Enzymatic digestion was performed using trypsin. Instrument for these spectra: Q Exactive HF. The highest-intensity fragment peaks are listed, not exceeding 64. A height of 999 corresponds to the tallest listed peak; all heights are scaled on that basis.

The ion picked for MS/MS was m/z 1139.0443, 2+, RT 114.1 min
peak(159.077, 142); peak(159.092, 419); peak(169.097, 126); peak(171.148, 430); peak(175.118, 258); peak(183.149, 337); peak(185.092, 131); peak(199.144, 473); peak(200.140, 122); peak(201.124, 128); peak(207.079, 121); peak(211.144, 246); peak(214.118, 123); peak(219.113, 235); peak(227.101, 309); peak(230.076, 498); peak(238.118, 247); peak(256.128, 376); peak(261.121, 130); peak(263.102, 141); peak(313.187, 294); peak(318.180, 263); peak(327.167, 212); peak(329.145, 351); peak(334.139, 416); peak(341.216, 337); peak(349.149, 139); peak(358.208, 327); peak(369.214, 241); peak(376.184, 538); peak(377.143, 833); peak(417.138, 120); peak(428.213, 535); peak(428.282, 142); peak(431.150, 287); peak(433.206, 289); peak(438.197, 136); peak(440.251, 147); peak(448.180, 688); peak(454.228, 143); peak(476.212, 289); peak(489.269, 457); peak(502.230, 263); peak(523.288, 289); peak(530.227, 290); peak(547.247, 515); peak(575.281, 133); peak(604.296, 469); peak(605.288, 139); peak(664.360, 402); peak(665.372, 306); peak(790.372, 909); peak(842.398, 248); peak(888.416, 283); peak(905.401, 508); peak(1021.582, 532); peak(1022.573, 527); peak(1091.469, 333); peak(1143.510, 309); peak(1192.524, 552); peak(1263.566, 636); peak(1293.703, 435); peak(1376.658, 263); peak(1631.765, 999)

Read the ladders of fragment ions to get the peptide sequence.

The neutral mass is 2276.074 Da for the 2+ precursor at m/z 1139.0443.

The y-ion series, read from the C-terminus, with a start of 19.018 (water plus a proton):
y? 376.184: +357.166 = a gap of unknown composition
y? 489.269: +113.085 = L/I
y? 604.296: +115.027 = D
y? 790.372: +186.076 = W
y? 905.401: +115.029 = D
y? 1091.469: +186.068 = W
y? 1192.524: +101.055 = T
y? 1263.566: +71.042 = A
y? 1376.658: +113.092 = L/I
y? 1631.765: +255.107 = a gap of unknown composition
Last y ion to whole peptide (MH+): 645.32 = a gap of unknown composition

Beginning at a proton (1.007), read the b ions from the N-terminus:
b2 199.144: +198.137 = tentatively V + V
b3 313.187: +114.043 = N
b4 428.213: +115.026 = D
b5 575.281: +147.068 = F

b 575.281 plus y 1631.765 differs from the neutral mass plus two protons by 71.04 = A

Together the steps give (198.137 Da)NDFA(255.107 Da)LATWDWDL(357.166 Da), with each open stretch written as its mass. Leu and Ile weigh the same, so both are written L.

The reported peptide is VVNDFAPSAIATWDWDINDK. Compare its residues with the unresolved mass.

The gap of 198.137 is VV, calculated 198.137.
The gap of 255.107 is PSA, calculated 255.122.
The gap of 357.166 is NDK, calculated 357.165.
The whole peptide comes to 2276.075 Da, against 2276.074 measured.

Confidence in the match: 0.99
Peak identities:
mz,ion
376.184,y3
489.269,y4
604.296,y5
790.372,y6
905.401,y7
1091.469,y8
1192.524,y9
1263.566,y10
1376.658,y11
1631.765,y14
199.144,b2
313.187,b3
428.213,b4
575.281,b5
171.148,a2
238.118,internal APS-H2O
256.128,internal APS
327.167,internal APSA
329.145,internal VND
334.139,internal DFA
369.214,internal PSAI
377.143,internal NDF
417.138,internal DWD
440.251,internal PSAIA
448.180,internal NDFA
476.212,internal VNDF
530.227,internal DWDI
159.092,W immonium